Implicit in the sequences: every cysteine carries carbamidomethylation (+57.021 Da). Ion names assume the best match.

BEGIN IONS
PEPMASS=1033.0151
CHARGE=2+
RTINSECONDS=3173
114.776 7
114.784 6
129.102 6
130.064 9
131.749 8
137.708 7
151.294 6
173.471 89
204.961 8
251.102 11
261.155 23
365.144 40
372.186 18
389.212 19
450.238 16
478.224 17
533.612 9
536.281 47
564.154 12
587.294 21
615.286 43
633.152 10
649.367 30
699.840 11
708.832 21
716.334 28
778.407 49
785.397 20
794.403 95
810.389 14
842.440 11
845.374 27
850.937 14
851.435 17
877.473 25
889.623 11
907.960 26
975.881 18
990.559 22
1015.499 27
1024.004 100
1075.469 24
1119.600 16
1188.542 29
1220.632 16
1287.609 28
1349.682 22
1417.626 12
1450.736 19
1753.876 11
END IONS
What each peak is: 129.102 y1-H2O, 251.102 b2, 261.155 y2, 365.144 b3, 372.186 y3-NH3, 389.212 y3, 478.224 b4, 536.281 y4, 587.294 a5, 615.286 b5, 649.367 y5, 708.832 b12²⁺, 716.334 b6, 778.407 y6, 785.397 y13-H2O²⁺, 794.403 y13²⁺, 845.374 b7, 850.937 y14²⁺, 851.435 y14²⁺ iso1, 877.473 y7, 907.960 y15²⁺, 990.559 y8, 1024.004 precursor-H2O²⁺, 1075.469 b9, 1119.600 y9, 1188.542 b10, 1287.609 b11, 1349.682 y11, 1450.736 y12
Ranked matches:
#1 SYNIHTETELVELFQNK	very high
Modified residues: none; Mass error: -0.4 ppm; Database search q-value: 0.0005; Taxon: Schizosaccharomyces japonicus

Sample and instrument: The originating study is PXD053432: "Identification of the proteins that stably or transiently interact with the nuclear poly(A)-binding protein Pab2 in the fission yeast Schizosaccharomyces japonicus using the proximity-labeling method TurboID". organism=Schizosaccharomyces japonicus. Recorded for this sample: material: vegetative cells; genotype: parental strain (untagged); treatment: no bait (parental control); extract: streptavidin enrichment of biotinylated proteins. The proteins underwent trypsin digestion. Instrument and fragmentation method: Orbitrap Fusion, HCD.